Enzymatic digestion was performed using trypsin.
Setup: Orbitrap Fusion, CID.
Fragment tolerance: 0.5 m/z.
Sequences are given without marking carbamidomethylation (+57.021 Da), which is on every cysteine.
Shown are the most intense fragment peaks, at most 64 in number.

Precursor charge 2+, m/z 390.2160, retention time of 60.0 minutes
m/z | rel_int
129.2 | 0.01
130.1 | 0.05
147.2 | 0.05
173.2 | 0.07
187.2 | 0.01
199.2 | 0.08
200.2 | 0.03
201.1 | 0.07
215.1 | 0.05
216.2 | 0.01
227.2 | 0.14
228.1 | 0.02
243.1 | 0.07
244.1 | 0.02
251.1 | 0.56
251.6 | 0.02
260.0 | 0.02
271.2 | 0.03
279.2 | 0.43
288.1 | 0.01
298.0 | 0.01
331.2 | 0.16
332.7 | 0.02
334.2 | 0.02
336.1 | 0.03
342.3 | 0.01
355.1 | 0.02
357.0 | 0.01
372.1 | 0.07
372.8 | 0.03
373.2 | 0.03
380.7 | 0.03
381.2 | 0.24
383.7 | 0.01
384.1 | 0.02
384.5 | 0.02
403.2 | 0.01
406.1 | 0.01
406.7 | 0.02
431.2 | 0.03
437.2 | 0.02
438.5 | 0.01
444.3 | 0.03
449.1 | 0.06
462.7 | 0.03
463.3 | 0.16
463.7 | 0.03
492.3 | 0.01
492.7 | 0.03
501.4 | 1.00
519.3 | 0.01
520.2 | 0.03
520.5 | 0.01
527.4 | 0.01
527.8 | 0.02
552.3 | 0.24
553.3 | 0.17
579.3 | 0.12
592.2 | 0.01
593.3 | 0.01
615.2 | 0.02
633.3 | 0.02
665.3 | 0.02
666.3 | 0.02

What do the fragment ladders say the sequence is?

Since the precursor at m/z 390.2160 has charge 2+, its neutral mass is 778.417 Da.

y ladder (C-terminus first), start = water + proton (19.018):
y1 147.2: +128.2 = K/Q
y3 331.2: +184.0 = a gap that may be A + L/I, or P + S (this step gives no order)
y4 444.3: +113.1 = L/I
y5 501.4: +57.1 = G
Step from the last y ion to MH+: 278.0 = a gap that may be D + Y, or F + M, or M + M(+15.99) (this step gives no order)

b-ion ladder, read starting at the N-terminus, from a single proton (1.007):
b2 279.2: +278.2 = a gap that may be D + Y, or F + M, or M + M(+15.99) (this step gives no order)
b3 336.1: +56.9 = G
b4 449.1: +113.0 = L/I
b5 520.2: +71.1 = A
b6 633.3: +113.1 = L/I
Beyond the last b ion, up to the whole peptide (MH+, less water): 128.1 = K/Q

Result: [278.2]GLAL(K/Q), incomplete where a mass is shown. Read L as L or I.

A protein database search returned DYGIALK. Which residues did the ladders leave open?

278.2 = DY (calculated 278.090)
The whole peptide comes to 778.423 Da, against 778.417 measured.

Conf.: high
Fragment matches: 147.2 is y(1); 331.2 is y(3); 444.3 is y(4); 501.4 is y(5); 279.2 is b(2); 336.1 is b(3); 449.1 is b(4); 520.2 is b(5); 633.3 is b(6); 130.1 is y(1)-NH3; 243.1 is y(2)-NH3; 431.2 is b(4)-H2O; 251.1 is a(2); 381.2 is p-H2O²⁺